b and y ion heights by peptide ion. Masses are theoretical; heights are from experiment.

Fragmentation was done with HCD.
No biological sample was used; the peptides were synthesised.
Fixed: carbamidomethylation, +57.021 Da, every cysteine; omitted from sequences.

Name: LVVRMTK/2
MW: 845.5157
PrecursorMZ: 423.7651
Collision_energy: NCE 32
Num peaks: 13
147.113 15 y1
213.160 13 b2
234.668 2 b4^2
248.160 5 y2
317.689 2 y5^2
367.223 11 y6^2
379.201 3 y3
468.329 5 b4
535.302 12 y4
599.370 4 b5
634.370 100 y5
700.417 5 b6
733.439 54 y6

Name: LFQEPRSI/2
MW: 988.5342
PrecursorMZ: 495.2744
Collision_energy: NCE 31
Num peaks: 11
132.102 2 y1
236.648 5 y4^2
261.160 13 b2
365.198 1 y6^2
375.235 3 y3
389.218 3 b3
438.732 3 y7^2
472.288 76 y4
601.330 32 y5
729.389 100 y6
876.457 27 y7

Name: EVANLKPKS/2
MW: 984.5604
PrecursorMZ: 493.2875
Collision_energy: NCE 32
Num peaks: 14
106.050 5 y1
229.118 37 b2
234.145 13 y2
331.198 78 y3
343.713 8 y6^2
379.232 18 y7^2
414.198 6 b4
428.766 8 y8^2
440.766 7 b8^2
459.293 40 y4
527.282 5 b5
572.377 21 y5
686.420 36 y6
757.457 100 y7

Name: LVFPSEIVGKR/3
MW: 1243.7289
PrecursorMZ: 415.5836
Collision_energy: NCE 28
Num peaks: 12
175.119 5 y1
213.160 20 b2
360.235 10 y3
394.735 7 y7^2
443.261 100 y8^2
459.304 12 y4
516.795 62 y9^2
566.330 2 y10^2
572.388 8 y5
701.430 7 y6
788.462 22 y7
885.515 9 y8

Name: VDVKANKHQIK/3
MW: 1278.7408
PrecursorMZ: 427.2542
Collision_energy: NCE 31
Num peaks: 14
147.113 76 y1
215.103 26 b2
260.197 12 y2
263.161 10 y4^2
384.230 15 y6^2
419.748 13 y7^2
442.266 10 b4
483.796 58 y8^2
525.314 30 y4
533.330 65 y9^2
590.844 100 y10^2
653.409 12 y5
767.452 12 y6
838.489 25 y7

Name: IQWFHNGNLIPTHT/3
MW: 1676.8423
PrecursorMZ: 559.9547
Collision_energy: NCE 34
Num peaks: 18
120.066 3 y1
228.116 5 y4^2
242.150 32 b2
257.124 48 y2
358.172 9 y3
428.229 3 b3
455.225 100 y4
499.236 7 b8^2
552.283 17 y10^2
568.309 13 y5
625.817 7 y11^2
681.393 2 y6
712.357 2 b5
718.857 11 y12^2
966.500 9 y9
997.464 16 b8
1103.559 4 y10
1110.548 15 b9

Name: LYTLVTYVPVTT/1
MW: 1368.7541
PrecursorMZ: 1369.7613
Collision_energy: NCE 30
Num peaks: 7
277.155 33 b2
378.202 100 b3
417.234 100 y4
491.286 38 b4
590.355 49 b5
691.403 57 b6
854.466 36 b7

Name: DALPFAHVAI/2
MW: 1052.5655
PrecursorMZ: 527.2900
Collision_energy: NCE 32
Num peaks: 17
132.102 12 y1
187.071 82 b2
203.139 13 y2
300.155 16 b3
302.207 2 y3
377.716 51 y7^2
397.208 1 b4
426.224 3 b8^2
434.258 5 y8^2
439.266 15 y4
510.303 11 y5
657.372 11 y6
752.373 3 b7
754.425 100 y7
851.441 2 b8
867.509 4 y8
922.478 5 b9

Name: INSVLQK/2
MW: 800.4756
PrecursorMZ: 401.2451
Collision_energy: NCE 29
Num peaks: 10
147.113 24 y1
228.134 23 b2
244.166 1 y4^2
275.171 30 y2
315.166 6 b3
388.255 44 y3
414.235 12 b4
487.324 11 y4
574.356 68 y5
688.399 100 y6

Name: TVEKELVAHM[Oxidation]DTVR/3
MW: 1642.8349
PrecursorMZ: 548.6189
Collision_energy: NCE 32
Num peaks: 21
175.119 22 y1
201.123 64 b2
274.187 4 y2
330.166 6 b3
375.235 30 y3
387.682 30 y6^2
423.200 16 y7^2
472.735 7 y8^2
490.262 28 y4
504.280 4 b9^2
529.277 21 y9^2
593.798 41 y10^2
637.297 36 y5
657.845 35 y11^2
700.388 7 b6
722.367 100 y12^2
774.356 30 y6
845.393 45 y7
870.493 18 b8
944.462 19 y8
1186.589 5 y10